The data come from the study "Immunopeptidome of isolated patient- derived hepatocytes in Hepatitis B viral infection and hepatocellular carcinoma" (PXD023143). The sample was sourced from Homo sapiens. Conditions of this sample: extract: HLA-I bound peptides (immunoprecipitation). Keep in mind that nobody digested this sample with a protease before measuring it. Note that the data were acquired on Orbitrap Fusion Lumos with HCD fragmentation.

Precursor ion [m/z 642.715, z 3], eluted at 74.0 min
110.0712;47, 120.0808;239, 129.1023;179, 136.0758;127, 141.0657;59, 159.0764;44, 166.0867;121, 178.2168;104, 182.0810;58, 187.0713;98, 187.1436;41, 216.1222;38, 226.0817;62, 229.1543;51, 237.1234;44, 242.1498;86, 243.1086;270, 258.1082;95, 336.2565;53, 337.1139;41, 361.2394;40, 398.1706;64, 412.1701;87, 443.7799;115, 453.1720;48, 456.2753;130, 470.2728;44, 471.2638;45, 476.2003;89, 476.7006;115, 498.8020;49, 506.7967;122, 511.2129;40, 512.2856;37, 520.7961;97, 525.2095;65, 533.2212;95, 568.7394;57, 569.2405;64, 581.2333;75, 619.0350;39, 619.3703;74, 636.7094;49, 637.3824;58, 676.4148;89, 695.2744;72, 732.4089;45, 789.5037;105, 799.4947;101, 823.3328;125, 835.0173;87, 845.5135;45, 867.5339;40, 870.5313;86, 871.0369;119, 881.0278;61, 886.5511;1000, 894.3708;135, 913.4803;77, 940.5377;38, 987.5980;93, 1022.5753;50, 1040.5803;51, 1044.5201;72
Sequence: ADAAKRLNVTPLARIVAF
Confidence: firm, 99%
Mods: none
Molecular formula: C87H148N26O23
Theoretical neutral mass: 1925.1211 Da
Explained intensity: 49%
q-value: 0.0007
Protein: Acetyl-CoA acetyltransferase, mitochondrial (ACAT1, P24752)
Observed mass: 1925.123 Da
Interpreted peaks: 886.5511 -> y8; 120.0808 -> imm. F; 166.0867 -> y1; 871.0369 -> y16++ isotope; 443.7799 -> y8++; 789.5037 -> y7; 799.4947 -> y14++; 187.0713 -> b2; 520.7961 -> b10++; 258.1082 -> b3; 987.5980 -> y9; 676.4148 -> y6; 835.0173 -> y15++; 870.5313 -> y16++; 619.3703 -> y17+++ isotope; 881.0278 -> b17++; 1040.5803 -> b10; 1022.5753 -> b10-H2O; 636.7094 -> p-H2O+++; 845.5135 -> b16++; 237.1234 -> y2; 159.0764 -> a2; 470.2728 -> b9++; 619.0350 -> y17+++; 512.2856 -> b10-NH3++